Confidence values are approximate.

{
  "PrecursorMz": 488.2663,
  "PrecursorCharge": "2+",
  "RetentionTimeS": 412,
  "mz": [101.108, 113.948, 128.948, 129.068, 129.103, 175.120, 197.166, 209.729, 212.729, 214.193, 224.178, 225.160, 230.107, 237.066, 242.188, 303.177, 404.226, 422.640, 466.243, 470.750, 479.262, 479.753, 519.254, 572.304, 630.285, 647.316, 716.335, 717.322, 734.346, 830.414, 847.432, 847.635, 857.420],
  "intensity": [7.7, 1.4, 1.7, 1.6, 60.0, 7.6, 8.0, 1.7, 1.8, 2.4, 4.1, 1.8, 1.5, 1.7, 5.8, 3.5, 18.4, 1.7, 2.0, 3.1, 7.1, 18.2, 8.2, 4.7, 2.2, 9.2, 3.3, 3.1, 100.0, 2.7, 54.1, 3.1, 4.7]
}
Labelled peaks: y1+ +R 175.120 | y2+ +Q 303.177 | y3+ +T 404.226 | y4+ +D 519.254 | y5+ +Q 647.316 | y6+ +S 734.346 | y7+ +L 847.432 | b2+ +KL 242.188 | b5+ +SQD 572.304 | y5-NH3+ 630.285 | y6-H2O+ 716.335 | y6-NH3+ 717.322 | y7-NH3+ 830.414 | b2-H2O+ 224.178 | b2-NH3+ 225.160 | a1+ 101.108 | a2+ 214.193 | parent-H2O++ 479.262 | parent-NH3++ 479.753
Call: KLSQDTQR
Conf.: very strong, 99%
Other possibilities: none close
Formula: C39H70N14O15
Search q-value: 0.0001
Precursor neutral mass: 974.518 Da

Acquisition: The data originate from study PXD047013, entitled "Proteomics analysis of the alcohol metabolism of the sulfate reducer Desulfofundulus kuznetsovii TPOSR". The sample material stems from Desulfofundulus sp. TPOSR. Experimental condition: strain: TPOSR (DSM 110707); genome: GCF_011393055.1; material: cells; treatment: lactate (20 mM) as electron donor; time: mid-exponential phase. The protein sample was treated with trypsin for digestion. MS2 spectra: HCD, acquired on Orbitrap Exploris 480.